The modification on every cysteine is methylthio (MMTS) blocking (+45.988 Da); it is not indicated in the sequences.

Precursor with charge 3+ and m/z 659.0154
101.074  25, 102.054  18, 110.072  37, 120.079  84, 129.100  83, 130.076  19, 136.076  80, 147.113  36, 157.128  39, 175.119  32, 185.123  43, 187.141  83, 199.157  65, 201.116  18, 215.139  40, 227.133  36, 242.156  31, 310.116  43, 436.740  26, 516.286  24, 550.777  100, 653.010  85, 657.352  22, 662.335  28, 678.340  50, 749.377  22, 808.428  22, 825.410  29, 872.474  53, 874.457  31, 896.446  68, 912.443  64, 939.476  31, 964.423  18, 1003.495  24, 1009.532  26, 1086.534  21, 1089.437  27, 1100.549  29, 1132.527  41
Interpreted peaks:
| m/z | ion |
|---|---|
| 102.05 | imm E |
| 120.08 | imm F |
| 147.11 | y1 |
| 436.74 | y7^2 |
| 653.01 | prec-H2O^3 |
| 657.35 | b11^2 |
| 662.34 | y5 |
| 808.43 | b7-NH3 |
| 872.47 | y7 |
| 939.48 | b8-NH3 |
| 1086.53 | b9-NH3 |
Putative peptide: QTQIRPTMFPIKEEEK (weak, 60%); something else (weak, 40%)
Measured neutral mass: 1974.024 Da

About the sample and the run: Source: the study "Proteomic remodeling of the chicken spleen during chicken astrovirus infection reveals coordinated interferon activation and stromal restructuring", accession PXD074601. Biological source: Gallus gallus. Recorded for this sample: strain: specific-pathogen-free White Leghorn; material: spleen; time: 4 days post-infection. Digest: trypsin. MS/MS acquired on Q Exactive.